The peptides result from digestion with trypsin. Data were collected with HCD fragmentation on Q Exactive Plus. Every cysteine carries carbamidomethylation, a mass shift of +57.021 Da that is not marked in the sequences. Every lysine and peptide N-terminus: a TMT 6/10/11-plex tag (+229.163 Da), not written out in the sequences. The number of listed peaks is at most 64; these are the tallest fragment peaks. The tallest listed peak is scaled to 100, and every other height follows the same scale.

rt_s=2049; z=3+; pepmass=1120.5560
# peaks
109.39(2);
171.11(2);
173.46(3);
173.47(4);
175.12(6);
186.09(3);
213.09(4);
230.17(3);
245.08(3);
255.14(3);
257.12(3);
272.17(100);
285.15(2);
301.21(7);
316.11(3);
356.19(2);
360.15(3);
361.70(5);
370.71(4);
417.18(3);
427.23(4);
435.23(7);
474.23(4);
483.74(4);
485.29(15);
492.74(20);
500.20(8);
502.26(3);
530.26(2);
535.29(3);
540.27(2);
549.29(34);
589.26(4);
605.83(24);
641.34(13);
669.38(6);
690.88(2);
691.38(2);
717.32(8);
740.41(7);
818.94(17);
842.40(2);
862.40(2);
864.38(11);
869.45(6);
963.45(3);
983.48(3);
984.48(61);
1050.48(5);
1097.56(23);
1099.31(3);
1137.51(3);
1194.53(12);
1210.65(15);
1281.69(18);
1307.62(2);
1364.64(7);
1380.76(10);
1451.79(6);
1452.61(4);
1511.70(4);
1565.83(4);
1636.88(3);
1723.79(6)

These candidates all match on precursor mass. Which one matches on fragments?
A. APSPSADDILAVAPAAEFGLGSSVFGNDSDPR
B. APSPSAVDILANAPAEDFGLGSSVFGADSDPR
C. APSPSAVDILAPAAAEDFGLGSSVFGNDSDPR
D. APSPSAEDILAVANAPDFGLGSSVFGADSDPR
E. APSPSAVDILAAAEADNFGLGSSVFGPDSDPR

Choice D (APSPSAEDILAVANAPDFGLGSSVFGADSDPR).

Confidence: 99%
Fragment annotation:
272.17,y2
984.48,b8
1097.56,b9
1281.69,b11
1210.65,b10
485.29,b3
1194.53,y12
864.38,y8
1380.76,b12
500.20,int(PSAED)
717.32,y7
1364.64,y14
740.41,b6
301.21,b1
869.45,b7
1451.79,b13
669.38,b5
1723.79,y17
175.12,y1
1050.48,y10
213.09,int(PD)
1565.83,b14
474.23,y4
1511.70,y15
589.26,y5
1636.88,b15
963.45,y9
255.14,y2-NH3
1137.51,y11
417.18,int(PDFG)
257.12,int(ANA)
316.11,int(AED)
186.09,int(AN)
245.08,int(ED)
230.17,intact tag
360.15,int(PDF)
356.19,int(AVAN)
530.26,int(PDFGL)
862.40,y17 2+
285.15,int(VAN)
1307.62,y13
171.11,int(AV)